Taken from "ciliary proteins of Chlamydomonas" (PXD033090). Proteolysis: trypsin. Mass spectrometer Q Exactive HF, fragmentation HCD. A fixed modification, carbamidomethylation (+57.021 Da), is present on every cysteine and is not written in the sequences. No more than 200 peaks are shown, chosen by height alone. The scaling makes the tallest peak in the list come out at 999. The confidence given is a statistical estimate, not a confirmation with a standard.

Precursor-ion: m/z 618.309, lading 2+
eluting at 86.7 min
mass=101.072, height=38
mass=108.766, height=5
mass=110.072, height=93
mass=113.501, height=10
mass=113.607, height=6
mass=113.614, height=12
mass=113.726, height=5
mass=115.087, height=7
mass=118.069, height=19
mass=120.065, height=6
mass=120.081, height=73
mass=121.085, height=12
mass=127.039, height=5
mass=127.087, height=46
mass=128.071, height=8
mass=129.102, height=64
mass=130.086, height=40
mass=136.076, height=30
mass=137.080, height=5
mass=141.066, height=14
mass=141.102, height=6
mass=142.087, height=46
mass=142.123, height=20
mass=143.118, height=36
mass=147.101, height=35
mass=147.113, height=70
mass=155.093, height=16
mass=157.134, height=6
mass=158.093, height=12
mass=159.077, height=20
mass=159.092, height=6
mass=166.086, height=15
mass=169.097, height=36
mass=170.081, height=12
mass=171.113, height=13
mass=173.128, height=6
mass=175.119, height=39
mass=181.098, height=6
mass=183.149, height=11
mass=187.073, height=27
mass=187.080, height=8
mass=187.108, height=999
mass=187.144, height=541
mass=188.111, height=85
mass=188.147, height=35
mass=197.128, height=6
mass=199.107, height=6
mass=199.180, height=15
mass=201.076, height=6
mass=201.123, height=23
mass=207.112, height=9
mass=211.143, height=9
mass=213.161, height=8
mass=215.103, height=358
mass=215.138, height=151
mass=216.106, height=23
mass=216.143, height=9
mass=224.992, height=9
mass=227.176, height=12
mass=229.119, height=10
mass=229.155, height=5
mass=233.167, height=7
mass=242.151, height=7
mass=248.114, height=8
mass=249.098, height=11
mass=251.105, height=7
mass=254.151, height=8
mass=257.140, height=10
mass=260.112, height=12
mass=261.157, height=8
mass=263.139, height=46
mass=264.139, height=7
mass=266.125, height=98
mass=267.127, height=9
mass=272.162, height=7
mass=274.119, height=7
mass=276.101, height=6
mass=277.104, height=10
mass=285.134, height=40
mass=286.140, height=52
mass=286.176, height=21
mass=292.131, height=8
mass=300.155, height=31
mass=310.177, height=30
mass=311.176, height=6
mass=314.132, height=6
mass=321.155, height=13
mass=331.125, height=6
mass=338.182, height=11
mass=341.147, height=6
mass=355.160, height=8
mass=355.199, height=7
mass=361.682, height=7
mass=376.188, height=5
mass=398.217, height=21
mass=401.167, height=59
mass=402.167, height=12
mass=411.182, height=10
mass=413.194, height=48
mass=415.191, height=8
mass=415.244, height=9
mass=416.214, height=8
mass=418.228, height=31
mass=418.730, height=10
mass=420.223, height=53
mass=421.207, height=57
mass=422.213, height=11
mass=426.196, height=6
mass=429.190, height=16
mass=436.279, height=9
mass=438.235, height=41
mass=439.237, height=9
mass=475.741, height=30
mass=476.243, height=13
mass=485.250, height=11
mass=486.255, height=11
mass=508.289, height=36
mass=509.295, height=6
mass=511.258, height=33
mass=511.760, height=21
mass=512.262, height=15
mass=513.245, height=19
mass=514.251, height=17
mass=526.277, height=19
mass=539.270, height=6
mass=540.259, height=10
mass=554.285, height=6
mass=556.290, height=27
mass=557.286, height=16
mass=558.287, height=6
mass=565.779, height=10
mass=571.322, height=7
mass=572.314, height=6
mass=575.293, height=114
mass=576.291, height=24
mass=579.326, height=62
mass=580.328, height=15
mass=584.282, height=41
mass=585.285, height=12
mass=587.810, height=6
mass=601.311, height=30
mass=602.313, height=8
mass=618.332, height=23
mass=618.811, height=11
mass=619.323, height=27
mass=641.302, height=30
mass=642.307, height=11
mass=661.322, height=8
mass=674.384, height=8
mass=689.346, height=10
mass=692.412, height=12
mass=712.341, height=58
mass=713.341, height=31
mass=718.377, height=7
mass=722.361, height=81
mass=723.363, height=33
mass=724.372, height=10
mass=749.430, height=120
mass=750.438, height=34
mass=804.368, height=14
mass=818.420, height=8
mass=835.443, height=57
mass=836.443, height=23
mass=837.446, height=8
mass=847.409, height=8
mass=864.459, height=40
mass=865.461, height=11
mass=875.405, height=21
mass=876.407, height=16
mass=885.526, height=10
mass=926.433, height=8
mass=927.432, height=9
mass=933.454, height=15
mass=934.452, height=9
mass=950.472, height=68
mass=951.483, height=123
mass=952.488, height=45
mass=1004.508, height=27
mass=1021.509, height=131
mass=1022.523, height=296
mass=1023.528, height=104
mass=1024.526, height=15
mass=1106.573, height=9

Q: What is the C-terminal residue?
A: Lysine, K.

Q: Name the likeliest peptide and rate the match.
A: DVADLFHQYK, 99%

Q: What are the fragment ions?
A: immonium Q 101.072 | immonium H 110.072 | immonium F 120.081 | immonium F iso1 121.085 | y1-H2O 129.102 | y1-NH3 130.086 | immonium Y 136.076 | immonium Y iso1 137.080 | int. VA-CO 143.118 | y1 147.113 | int. AD-CO 159.077 | int. VA 171.113 | int. AD 187.073 | a2 187.108 | a2 iso1 188.111 | int. DL-CO 201.123 | b2 215.103 | b2 iso1 216.106 | int. DL 229.119 | int. FH-CO 257.140 | int. HQ 266.125 | int. HQ iso1 267.127 | int. FH 285.134 | b3 286.140 | int. QY 292.131 | int. ADL 300.155 | y2 310.177 | y5^2+ 361.682 | int. DLF 376.188 | int. LFH 398.217 | b4 401.167 | b4 iso1 402.167 | int. FHQ 413.194 | y6^2+ 418.228 | y6^2+ iso1 418.730 | y3-H2O 420.223 | y3-NH3 421.207 | y3-NH3 iso1 422.213 | int. HQY 429.190 | y3 438.235 | y3 iso1 439.237 | y7^2+ 475.741 | y7^2+ iso1 476.243 | y8^2+ 511.258 | y8^2+ iso1 511.760 | y8^2+ iso2 512.262 | int. DLFH 513.245 | int. LFHQ 526.277 | y4-H2O 557.286 | y4-H2O iso1 558.287 | y4 575.293 | y4 iso1 576.291 | b6 661.322 | y5 722.361 | y5 iso1 723.363 | y5 iso2 724.372 | y6-NH3 818.420 | y6 835.443 | y6 iso1 836.443 | y6 iso2 837.446 | b8 926.433 | b8 iso1 927.432 | y7-NH3 933.454 | y7-NH3 iso1 934.452 | y7 950.472 | y8 1021.509
Probable co-eluting peptide: TIASDGIAGLYR [z=2] - y1 175.119 | b2 215.138 | b3 286.176 | y2 338.182 | y4 508.289 | y5 579.326 | y6 692.412 | y7 749.430 | y8 864.459 | y10 1022.523